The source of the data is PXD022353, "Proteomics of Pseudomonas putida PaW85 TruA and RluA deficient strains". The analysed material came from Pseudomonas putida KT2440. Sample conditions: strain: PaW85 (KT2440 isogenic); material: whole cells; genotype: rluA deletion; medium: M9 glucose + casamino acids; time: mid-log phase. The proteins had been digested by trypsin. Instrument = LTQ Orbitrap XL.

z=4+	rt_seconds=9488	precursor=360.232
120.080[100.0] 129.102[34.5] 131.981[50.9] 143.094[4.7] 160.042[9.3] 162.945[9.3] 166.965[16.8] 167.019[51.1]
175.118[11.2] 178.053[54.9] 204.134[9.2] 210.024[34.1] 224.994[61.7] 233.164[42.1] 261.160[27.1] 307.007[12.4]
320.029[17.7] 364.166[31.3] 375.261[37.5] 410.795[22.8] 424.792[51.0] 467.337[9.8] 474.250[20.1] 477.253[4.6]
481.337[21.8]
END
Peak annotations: 129.102 -> y1-H2O; 175.118 -> b4+++; 204.134 -> y2; 364.166 -> y3; 375.261 -> b6++; 424.792 -> b7++; 477.253 -> y4; 481.337 -> b8++
Putative peptide: RLRPLLVLLC(+57.02)GK
Probability: 99%
Mods: carbamidomethylation on C10 | Elemental formula: C65H120N20O14S | Calculated monoisotopic mass: 1436.9014 Da | Explained intensity: 27% | Backbone bonds with an ion: 6 of 11 | From protein: Octaprenyl diphosphate synthase (ispB, Q88Q11) | Protein positions: 46-57 | Species: Pseudomonas putida | Measured neutral mass: 1436.899 Da